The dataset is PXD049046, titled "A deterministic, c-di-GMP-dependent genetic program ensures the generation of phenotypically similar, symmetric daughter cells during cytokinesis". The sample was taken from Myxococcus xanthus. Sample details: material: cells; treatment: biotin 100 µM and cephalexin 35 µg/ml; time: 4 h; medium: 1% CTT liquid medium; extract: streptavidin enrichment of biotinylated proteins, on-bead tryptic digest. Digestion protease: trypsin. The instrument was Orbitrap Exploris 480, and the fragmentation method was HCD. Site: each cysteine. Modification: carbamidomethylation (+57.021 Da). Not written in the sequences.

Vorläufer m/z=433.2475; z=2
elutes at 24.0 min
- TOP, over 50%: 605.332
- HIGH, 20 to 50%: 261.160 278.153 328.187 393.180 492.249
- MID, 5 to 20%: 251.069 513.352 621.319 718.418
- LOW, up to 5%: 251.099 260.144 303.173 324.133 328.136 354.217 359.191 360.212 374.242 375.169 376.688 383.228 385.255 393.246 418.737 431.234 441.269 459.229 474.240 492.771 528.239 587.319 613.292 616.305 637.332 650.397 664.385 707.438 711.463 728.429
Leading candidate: FIIVDMK (firm)
Chemical formula: C41H68N8O10S; Explained intensity: 84%; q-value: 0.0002; Residues the ladder does not order: M6-K7
Ions assigned:
m/z 260.14: y2-H2O
m/z 261.16: b2
m/z 278.15: y2
m/z 303.17: y5++
m/z 328.19: int. IVD
m/z 374.24: b3
m/z 375.17: y3-H2O
m/z 393.18: y3
m/z 441.27: int. IIVD
m/z 459.23: int. IVDM
m/z 474.24: y4-H2O
m/z 492.25: y4
m/z 587.32: y5-H2O
m/z 605.33: y5
m/z 718.42: y6